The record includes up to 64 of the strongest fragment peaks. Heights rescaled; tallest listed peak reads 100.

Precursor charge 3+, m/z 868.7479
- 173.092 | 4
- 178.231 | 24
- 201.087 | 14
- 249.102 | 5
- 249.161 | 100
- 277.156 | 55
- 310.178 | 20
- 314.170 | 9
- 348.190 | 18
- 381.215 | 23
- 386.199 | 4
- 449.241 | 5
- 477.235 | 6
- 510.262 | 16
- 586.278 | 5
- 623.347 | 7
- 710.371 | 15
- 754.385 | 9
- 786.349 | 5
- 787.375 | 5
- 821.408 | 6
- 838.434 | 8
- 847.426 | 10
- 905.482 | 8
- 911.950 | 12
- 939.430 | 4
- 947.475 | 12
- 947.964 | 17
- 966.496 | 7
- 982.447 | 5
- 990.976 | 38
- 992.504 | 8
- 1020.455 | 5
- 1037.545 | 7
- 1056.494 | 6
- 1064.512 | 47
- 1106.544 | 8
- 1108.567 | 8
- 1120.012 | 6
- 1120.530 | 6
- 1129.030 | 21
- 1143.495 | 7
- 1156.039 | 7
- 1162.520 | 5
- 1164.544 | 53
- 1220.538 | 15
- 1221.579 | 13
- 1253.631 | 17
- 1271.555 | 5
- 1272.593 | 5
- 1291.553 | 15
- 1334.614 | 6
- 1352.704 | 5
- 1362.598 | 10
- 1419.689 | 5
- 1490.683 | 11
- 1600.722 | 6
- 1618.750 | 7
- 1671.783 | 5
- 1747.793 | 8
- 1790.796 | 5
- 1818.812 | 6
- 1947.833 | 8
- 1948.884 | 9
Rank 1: YLAEFSAEADRQDAAQQSLEAYK
Assignment confidence: 99%
Lower-ranked matches: none
Modifications: none
Error: +3.0 ppm
Explained intensity: 68%
Backbone bonds with an ion: 18 of 22
Source protein: Uncharacterized protein (I4F81_000679, A0ACC3BJY4)
Precursor neutral mass: 2603.222 Da
Peaks accounted for: 310.178 y2, 381.215 y3, 510.262 y4, 623.347 y5, 710.371 y6, 838.434 y7, 966.496 y8, 1037.545 y9, 1108.567 y10, 754.385 y13^2, 847.426 y15^2, 911.950 y16^2, 947.475 y17^2, 990.976 y18^2, 1064.512 y19^2, 1129.030 y20^2, 1164.544 y21^2, 277.156 b2, 348.190 b3, 477.235 b4, 982.447 b9, 821.408 y7-NH3, 1334.614 y12-NH3, 1120.012 y20-H2O^2, 1120.530 y20-NH3^2, 1156.039 y21-NH3^2, 939.430 b17-NH3^2, 1220.538 b22-H2O^2, 249.161 a2, 449.241 a4, 173.092 int AE-CO, 201.087 int AE

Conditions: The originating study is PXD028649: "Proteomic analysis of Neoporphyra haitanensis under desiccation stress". The material is from Pyropia haitanensis. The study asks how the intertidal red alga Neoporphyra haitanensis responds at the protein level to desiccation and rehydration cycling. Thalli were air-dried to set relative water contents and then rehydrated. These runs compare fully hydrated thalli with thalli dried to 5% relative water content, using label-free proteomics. Freeze-dried thalli lysed in SDT buffer, acetone-precipitated, trypsin-digested, desalted; peptides fractionated and analysed by nano-LC (Easy-nLC 1200, PepMap C18) MS/MS on an Orbitrap Fusion Lumos; label-free quantification. Conditions of this sample: material: thalli; treatment: hydrated (control). The protein sample was treated with trypsin for digestion. MS/MS on Orbitrap Fusion Lumos, fragmentation by HCD.